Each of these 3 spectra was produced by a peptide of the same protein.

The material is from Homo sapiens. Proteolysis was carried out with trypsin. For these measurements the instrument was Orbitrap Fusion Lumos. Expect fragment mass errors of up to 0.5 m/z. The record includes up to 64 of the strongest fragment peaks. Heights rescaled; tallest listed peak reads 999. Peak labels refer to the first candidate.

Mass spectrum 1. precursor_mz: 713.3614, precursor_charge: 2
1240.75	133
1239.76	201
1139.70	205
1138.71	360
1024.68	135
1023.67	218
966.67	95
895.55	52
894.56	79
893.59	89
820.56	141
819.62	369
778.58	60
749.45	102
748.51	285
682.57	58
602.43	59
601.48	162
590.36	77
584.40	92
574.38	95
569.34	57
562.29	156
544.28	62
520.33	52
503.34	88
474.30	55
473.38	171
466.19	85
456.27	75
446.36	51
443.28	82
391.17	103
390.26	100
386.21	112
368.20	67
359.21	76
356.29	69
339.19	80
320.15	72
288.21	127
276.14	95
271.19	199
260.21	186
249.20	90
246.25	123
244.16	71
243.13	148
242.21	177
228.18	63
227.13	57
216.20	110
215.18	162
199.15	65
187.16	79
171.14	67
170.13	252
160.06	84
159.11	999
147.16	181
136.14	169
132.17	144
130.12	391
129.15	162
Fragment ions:
mz,ion
147.16,y1
246.25,y2
473.38,y4
601.48,y5
748.51,y6
819.62,y7
966.67,y8
1023.67,y9
1138.71,y10
1239.76,y11
288.21,b2
129.15,y1-18
130.12,y1-17
228.18,y2-18
584.40,y5-17
271.19,b2-17
386.21,b3-17
443.28,b4-17
590.36,b5-17
260.21,a2
474.30,y4 isotope
602.43,y5 isotope
749.45,y6 isotope
820.56,y7 isotope
1024.68,y9 isotope
1139.70,y10 isotope
1240.75,y11 isotope
Proposed sequence: WTDGFAFQNLVK, almost certain

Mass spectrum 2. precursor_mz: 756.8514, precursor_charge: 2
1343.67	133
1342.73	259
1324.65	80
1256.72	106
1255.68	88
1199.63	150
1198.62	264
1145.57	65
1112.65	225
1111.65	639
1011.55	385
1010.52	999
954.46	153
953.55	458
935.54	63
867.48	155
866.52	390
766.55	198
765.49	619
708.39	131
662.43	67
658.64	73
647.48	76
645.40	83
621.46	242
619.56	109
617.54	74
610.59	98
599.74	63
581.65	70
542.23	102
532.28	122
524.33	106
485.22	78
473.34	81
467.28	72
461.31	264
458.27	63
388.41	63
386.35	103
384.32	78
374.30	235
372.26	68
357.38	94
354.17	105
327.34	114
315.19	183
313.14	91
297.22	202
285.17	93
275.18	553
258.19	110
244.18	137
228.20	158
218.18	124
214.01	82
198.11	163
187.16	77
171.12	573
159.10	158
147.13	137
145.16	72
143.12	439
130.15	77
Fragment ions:
mz,ion
147.13,y1
218.18,y2
275.18,y3
461.31,y5
621.46,y6
708.39,y7
765.49,y8
866.52,y9
953.55,y10
1010.52,y11
1111.65,y12
1198.62,y13
599.74,y13^2+
1255.68,y14
1342.73,y15
171.12,b2
258.19,b3
315.19,b4
647.48,b8
130.15,y1-17
357.38,y4-17
935.54,y10-18
1324.65,y15-18
297.22,b4-18
384.32,b5-18
485.22,b6-18
542.23,b7-18
143.12,a2
532.28,a7
374.30,y4 or a5
766.55,y8 isotope
867.48,y9 isotope
954.46,y10 isotope
1011.55,y11 isotope
1112.65,y12 isotope
1199.63,y13 isotope
1343.67,y15 isotope
Proposed sequence: VASGSTGSTGSC[+57.0215]SVGAK, almost certain

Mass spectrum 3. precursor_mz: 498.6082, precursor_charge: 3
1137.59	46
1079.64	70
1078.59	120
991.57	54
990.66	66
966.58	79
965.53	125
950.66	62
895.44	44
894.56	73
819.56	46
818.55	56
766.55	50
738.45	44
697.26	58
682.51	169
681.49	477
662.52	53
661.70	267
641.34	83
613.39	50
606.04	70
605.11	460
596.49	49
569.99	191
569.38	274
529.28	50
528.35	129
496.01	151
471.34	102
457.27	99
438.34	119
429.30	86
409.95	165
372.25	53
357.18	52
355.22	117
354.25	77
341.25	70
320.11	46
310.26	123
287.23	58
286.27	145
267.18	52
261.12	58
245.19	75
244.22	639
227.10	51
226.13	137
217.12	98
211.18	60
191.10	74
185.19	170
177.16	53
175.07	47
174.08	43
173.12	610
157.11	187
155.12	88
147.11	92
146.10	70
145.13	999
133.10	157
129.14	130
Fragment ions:
mz,ion
147.11,y1
244.22,y2
372.25,y3
471.34,y4
681.49,y6
341.25,y6^2+
818.55,y7
409.95,y7^2+
990.66,y9
496.01,y9^2+
1137.59,y10
569.38,y10^2+
605.11,y11^2+
661.70,y12^2+
173.12,b2
286.27,b3
357.18,b4
129.14,y1-18
226.13,y2-18
354.25,y3-18
355.22,y3-17
155.12,b2-18
145.13,a2
682.51,y6 isotope
Proposed sequence: TALAFGDHPIVQPK, almost certain

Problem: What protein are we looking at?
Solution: Serine/threonine-protein kinase tousled-like 1 (TLK1, Q9UKI8).

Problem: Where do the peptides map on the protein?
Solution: VASGSTGSTGSCSVGAK (70-86), TALAFGDHPIVQPK (192-205), WTDGFAFQNLVK (316-327).

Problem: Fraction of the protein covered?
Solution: 43 of the 766 residues, or 6%.